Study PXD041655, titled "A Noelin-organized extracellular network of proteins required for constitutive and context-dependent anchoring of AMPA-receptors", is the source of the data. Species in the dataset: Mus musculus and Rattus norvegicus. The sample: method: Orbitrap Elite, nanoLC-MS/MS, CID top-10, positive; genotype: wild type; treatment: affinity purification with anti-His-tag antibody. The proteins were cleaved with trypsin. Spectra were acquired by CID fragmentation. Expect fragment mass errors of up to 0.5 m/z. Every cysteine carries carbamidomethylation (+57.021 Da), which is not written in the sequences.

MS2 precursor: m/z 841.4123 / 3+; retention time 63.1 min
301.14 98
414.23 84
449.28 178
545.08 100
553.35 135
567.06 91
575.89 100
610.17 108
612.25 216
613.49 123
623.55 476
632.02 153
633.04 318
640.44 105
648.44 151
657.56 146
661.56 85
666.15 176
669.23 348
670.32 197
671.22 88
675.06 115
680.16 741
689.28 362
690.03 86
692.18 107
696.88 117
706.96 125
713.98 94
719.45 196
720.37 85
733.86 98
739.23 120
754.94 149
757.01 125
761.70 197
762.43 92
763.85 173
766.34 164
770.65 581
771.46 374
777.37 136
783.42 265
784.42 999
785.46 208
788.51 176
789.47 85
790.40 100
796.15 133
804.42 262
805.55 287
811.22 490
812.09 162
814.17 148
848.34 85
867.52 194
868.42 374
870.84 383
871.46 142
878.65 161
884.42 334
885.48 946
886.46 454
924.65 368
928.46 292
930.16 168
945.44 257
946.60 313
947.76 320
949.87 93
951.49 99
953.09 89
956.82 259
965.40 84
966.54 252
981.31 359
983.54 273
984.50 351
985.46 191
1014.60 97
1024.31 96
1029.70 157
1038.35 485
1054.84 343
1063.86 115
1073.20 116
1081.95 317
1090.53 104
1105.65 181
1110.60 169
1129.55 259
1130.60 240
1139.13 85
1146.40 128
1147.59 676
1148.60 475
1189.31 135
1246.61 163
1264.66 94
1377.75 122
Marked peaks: {"y5": 449.28, "y6": 612.25, "y7": 669.23, "y8": 783.42, "y9": 884.42, "y10": 983.54, "y11": 1146.40, "b7": 719.45, "b9": 945.44, "b10": 1105.65, "b10^2+": 553.35, "b13^2+": 689.28, "b14^2+": 770.65, "b16^2+": 870.84, "y8-NH3": 766.34, "b9-NH3": 928.46, "b12-H2O^2+": 623.55, "y7 isotope": 670.32, "b7 isotope": 720.37}
Hits:
  RSAGEAFIICGTLYVTNGYSGGTK | good
Formula: C110H172N30O36S
Calculated monoisotopic mass: 2521.2271 Da
Cleavages seen: 10 of 23
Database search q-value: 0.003
Neutral mass: 2521.215 Da